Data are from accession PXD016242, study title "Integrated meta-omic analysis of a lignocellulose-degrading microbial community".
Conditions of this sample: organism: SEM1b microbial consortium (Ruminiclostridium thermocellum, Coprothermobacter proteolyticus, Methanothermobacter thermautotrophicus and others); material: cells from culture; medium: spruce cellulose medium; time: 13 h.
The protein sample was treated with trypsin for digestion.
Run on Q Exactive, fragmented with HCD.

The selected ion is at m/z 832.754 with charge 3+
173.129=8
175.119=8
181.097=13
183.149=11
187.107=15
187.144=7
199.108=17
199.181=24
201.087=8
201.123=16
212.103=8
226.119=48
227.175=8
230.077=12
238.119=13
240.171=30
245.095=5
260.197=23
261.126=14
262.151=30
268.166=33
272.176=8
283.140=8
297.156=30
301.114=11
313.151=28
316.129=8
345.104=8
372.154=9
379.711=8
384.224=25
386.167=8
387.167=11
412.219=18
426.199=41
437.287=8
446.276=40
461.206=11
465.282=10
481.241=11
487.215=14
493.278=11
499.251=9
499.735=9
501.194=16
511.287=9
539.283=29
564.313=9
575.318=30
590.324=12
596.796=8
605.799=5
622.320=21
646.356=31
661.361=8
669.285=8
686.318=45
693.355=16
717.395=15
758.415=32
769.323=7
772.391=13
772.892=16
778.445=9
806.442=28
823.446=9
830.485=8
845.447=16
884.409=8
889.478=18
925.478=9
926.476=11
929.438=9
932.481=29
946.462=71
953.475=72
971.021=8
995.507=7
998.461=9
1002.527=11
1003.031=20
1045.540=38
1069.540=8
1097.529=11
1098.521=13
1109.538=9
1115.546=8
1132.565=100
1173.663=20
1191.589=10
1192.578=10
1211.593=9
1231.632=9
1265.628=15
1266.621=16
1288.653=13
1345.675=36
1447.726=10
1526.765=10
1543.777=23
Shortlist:
1. GPIPQAELM(+15.99)PTGGVSVDNAAEWIK (prob. 99%)
Modifications: oxidation on M9 | Formula: C110H174N28O36S | Calculated mass: 2495.2366 Da | Share of listed intensity explained: 66% | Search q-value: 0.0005 | Species: Thermoclostridium stercorarium | Precursor neutral mass: 2495.240 Da | Order not fixed by the main ion series: G1-I3, P4-Q5, P10-T11, D17-N18, I23-K24
Fragment annotation:
1132.565: y10
953.475: b9
946.462: y8
226.119: internal PQ
686.318: internal PQAELM(+15.99)
426.199: internal PQAE
446.276: y3
1045.540: y9
1345.675: y13
268.166: b3
646.356: y5
297.156: internal PQA
575.318: y4
240.171: a3
539.283: internal PQAEL
313.151: internal PTGG
806.442: b8
1543.777: y15
260.197: y2
889.478: b9-CH4SO
412.219: internal PTGGV
199.108: internal PT
693.355: b7
1266.621: b13 isotope
772.892: y15^2+ isotope
1265.628: b13
717.395: y6
187.107: internal VS
261.126: internal LM(+15.99)
1288.653: y12
772.391: y15^2+
181.097: internal PT-H2O
230.077: internal DN
461.206: internal AELM(+15.99)
301.114: internal DNA
493.278: b5
387.167: internal AEW
465.282: a5
1231.632: y11
499.251: internal PTGGVS
564.313: b6
372.154: internal DNAA
925.478: a9
1211.593: y23-NH3^2+
778.445: a8
929.438: y8-NH3
1115.546: y10-NH3
201.087: internal AE
316.129: internal EW
386.167: internal NAAE
245.095: internal M(+15.99)P